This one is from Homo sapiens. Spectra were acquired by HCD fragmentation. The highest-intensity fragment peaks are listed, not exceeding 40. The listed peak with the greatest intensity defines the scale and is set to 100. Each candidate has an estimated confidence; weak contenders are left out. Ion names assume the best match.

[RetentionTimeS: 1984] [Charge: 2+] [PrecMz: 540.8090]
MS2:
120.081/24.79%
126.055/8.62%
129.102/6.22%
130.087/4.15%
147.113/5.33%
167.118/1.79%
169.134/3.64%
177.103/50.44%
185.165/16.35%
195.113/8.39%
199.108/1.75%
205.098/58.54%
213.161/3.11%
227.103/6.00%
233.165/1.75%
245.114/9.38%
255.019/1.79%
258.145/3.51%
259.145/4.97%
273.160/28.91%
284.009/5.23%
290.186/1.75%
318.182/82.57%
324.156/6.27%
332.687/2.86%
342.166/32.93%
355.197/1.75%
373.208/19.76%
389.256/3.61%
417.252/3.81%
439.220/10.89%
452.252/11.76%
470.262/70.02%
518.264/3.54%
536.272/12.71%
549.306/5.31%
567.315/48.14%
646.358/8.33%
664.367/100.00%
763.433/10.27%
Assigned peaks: y1 = 147.11 | y3 = 373.21 | y4 = 470.26 | y5 = 567.32 | y6 = 664.37 | y6(2+) = 332.69 | y7 = 763.43 | b2 = 205.10 | b3 = 318.18 | b4 = 417.25 | y1-H2O = 129.10 | y1-NH3 = 130.09 | y2-H2O = 258.15 | y3-H2O = 355.20 | y4-H2O = 452.25 | y5-H2O = 549.31 | y6-H2O = 646.36 | a2 = 177.10 | a3 = 290.19 | a4 = 389.26 | internal PP-CO = 167.12 | internal IV-CO = 185.17 | internal PP = 195.11 | internal PE-CO = 199.11 | internal IV = 213.16 | internal PE = 227.10 | internal PPE = 324.16 | internal PPPPE = 518.26 | Imm-F = 120.08
Proposed sequence: GFIVPPPPEK
Confidence in the match: very strong, 99%
Formula: C53H81N11O13
Mass error: +1.8 ppm
Intensity explained: 83%
Taxon: Homo sapiens
Neutral mass: 1079.603 Da